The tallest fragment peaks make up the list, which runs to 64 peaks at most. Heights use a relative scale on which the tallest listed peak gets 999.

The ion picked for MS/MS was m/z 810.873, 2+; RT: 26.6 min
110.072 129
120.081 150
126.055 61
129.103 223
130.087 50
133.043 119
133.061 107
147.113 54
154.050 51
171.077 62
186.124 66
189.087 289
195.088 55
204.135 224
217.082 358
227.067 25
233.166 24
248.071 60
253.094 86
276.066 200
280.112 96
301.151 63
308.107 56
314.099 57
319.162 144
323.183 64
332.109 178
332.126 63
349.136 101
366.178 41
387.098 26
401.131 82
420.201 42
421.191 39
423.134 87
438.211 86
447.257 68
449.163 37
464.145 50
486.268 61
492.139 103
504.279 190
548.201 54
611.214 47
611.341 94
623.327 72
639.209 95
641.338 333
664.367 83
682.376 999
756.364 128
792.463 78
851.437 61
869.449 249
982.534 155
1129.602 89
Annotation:
147.113,y1 +K
204.135,y2 +G
319.162,y3 +D
447.257,y4 +K
504.279,y5 +G
641.338,y6 +H
756.364,y7 +D
869.449,y8 +L
982.534,y9 +I
1129.602,y10 +F
217.082,b2 +SE
332.109,b3 +D
492.139,b4 +C[Carbamidomethyl]
639.209,b5 +F
129.103,y1-18
130.087,y1-17
186.124,y2-18
301.151,y3-18
486.268,y5-18
623.327,y6-18
851.437,y8-18
314.099,b3-18
189.087,a2
464.145,a4
611.214,a5
195.088,HG internal
248.071,DC[Carbamidomethyl]-28 internal
253.094,DH internal
276.066,DC[Carbamidomethyl] internal
280.112,C[Carbamidomethyl]F-28 internal
308.107,C[Carbamidomethyl]F internal
323.183,HGK internal
366.178,LDH internal
421.191,C[Carbamidomethyl]FI internal
423.134,DC[Carbamidomethyl]F internal
438.211,DHGK internal
110.072,H immonium
120.081,F immonium
133.043,C(cam) immonium
What it could be: {"SEDC[Carbamidomethyl]FILDHGKDGK": "confident, 99%"}
PTMs: carbamidomethylation on C4 | Molecular formula: C68H105N19O25S | Monoisotopic mass: 1619.7250 Da | Cleavages seen: 12 of 13 | Stretches of unproven order: S1-E2

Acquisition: Taxon: Equus caballus. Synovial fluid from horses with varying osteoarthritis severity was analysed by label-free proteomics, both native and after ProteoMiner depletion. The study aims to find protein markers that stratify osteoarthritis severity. Sample details: material: synovial fluid; extract: native (no depletion). Proteolytic enzyme: trypsin. These spectra were measured on Q Exactive.